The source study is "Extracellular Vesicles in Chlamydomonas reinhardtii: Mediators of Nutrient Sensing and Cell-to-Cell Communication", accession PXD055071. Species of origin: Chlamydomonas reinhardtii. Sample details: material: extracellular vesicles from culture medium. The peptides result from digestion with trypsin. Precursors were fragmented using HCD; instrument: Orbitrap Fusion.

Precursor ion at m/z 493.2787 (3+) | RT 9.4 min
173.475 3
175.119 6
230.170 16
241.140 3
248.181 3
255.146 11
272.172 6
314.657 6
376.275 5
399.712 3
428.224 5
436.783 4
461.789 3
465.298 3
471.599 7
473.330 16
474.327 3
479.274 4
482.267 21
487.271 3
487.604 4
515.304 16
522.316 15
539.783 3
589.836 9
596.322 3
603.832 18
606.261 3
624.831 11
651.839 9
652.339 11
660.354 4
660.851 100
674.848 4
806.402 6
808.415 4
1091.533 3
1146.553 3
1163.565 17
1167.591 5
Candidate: [TMT6plex]-GLDK[TMT6plex]GNM[Dioxidation]PR (good)
Modified residues: a TMT 6/10/11-plex tag on the N-terminus, a TMT 6/10/11-plex tag on K4 and dioxidation on M7 | Calculated monoisotopic mass: 1476.8124 Da | Mass error: +1.2 ppm | Intensity explained: 34% | Cleavages seen: 8 of 8 | Neutral mass: 1476.814 Da | Residues the ladder does not order: none
Labelled peaks:
173.475 3 none
175.119 6 y1
230.170 16 intact tag
241.140 3 none
248.181 3 none
255.146 11 y2-NH3
272.172 6 y2
314.657 6 none
376.275 5 none
399.712 3 none
428.224 5 none
436.783 4 b4++
461.789 3 none
465.298 3 b5++
471.599 7 none
473.330 16 none
474.327 3 none
479.274 4 none
482.267 21 y6++
487.271 3 precursor-H2O+++
487.604 4 precursor-NH3+++
515.304 16 b3
522.316 15 b6++
539.783 3 y7++
589.836 9 none
596.322 3 y8++
603.832 18 b7++
606.261 3 none
624.831 11 none
651.839 9 none
652.339 11 none
660.354 4 none
660.851 100 none
674.848 4 none
806.402 6 none
808.415 4 none
1091.533 3 none
1146.553 3 none
1163.565 17 none
1167.591 5 none